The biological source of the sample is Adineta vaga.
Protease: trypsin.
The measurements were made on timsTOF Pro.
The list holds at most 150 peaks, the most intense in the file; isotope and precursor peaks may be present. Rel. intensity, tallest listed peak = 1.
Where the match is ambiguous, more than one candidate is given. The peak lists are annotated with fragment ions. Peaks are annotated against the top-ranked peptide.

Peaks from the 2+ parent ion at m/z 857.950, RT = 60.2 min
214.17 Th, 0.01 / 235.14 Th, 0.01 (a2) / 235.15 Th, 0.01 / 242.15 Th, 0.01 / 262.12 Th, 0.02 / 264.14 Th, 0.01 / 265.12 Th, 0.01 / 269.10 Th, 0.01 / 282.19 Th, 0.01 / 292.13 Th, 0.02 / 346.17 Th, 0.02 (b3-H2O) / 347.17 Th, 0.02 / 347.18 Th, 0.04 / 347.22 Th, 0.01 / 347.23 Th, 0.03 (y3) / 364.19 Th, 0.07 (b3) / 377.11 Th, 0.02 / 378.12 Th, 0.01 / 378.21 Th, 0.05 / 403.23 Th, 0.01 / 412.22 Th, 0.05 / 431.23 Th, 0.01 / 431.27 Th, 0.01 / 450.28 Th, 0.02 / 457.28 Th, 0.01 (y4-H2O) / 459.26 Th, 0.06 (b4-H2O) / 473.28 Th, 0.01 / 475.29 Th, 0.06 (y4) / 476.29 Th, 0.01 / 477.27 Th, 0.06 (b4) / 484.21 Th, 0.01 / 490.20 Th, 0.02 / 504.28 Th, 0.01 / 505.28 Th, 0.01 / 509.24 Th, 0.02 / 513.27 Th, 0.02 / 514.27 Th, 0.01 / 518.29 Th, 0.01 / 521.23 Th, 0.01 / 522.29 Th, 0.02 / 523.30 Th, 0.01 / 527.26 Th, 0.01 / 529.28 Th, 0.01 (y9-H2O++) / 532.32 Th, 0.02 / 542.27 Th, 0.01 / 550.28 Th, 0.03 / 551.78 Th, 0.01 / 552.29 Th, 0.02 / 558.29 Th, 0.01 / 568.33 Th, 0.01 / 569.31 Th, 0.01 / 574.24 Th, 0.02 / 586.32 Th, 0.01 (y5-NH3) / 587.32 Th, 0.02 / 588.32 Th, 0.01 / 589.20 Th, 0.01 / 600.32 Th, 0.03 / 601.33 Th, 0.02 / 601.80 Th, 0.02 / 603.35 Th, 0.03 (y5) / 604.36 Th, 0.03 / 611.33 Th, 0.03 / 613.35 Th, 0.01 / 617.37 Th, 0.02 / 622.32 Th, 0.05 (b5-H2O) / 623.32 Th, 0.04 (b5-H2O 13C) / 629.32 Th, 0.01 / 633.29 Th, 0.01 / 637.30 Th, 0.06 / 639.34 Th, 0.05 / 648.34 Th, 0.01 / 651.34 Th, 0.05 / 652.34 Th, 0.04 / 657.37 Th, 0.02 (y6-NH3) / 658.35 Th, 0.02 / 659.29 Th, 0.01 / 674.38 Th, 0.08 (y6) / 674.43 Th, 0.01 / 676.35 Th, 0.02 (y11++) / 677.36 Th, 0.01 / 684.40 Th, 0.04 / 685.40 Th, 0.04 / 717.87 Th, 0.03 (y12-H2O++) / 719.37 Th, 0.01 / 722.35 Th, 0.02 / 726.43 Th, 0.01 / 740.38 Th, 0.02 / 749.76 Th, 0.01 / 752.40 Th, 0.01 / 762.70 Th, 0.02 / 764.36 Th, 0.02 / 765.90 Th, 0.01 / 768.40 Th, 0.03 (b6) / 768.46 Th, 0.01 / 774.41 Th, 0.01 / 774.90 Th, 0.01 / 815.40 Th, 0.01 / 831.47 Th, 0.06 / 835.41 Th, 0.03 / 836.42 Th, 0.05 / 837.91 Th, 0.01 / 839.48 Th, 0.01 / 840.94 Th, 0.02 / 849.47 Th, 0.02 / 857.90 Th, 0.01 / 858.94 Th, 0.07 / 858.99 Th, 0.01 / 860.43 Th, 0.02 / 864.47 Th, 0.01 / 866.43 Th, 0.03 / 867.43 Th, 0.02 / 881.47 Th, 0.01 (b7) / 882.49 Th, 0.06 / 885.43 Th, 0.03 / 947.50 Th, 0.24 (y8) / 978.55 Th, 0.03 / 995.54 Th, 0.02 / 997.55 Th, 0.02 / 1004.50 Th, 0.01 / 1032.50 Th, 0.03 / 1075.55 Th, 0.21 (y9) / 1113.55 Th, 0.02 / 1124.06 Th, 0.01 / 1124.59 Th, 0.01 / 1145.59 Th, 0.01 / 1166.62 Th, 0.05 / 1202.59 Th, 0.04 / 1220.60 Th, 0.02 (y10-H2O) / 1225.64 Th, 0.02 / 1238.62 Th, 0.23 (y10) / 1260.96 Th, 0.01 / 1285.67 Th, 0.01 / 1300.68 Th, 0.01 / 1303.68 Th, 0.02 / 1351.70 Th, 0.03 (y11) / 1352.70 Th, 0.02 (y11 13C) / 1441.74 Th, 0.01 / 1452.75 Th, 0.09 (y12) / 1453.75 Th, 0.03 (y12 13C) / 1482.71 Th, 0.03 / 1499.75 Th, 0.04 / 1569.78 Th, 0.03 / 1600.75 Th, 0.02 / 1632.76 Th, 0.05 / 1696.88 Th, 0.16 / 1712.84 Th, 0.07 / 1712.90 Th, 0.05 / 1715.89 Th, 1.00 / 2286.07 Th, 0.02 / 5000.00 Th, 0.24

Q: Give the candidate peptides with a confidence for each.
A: VYTLYQLC[Carbamidomethyl]AQQLSK (confidence 0.99)

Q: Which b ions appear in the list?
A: b3, b4, b6 and b7.

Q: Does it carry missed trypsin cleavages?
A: None.